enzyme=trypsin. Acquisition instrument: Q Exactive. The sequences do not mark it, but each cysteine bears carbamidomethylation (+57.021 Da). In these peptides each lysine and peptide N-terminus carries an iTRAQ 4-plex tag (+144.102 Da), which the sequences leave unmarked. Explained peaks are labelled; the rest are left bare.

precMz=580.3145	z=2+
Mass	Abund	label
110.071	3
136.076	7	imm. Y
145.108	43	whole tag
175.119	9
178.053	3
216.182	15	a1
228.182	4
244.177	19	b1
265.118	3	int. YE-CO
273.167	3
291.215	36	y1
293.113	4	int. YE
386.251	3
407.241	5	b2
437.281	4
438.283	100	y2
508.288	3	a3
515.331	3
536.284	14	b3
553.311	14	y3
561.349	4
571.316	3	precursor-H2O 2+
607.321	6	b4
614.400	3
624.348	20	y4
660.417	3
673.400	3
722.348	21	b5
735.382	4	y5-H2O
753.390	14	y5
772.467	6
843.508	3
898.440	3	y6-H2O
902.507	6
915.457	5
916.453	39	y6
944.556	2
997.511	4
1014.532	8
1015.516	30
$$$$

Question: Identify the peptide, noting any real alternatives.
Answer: VYEADFK
P(correct): 99%
Other candidates: none

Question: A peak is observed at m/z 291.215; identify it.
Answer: The peak at m/z 291.215 belongs to y1, i.e. the last residue (K), charge 1+.

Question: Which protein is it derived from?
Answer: Transcription factor A, mitochondrial (Tfam, P40630), residues 97 to 103.

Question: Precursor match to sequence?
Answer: Calc. m/z 580.3155, error -1.7 ppm.

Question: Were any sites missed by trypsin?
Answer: None.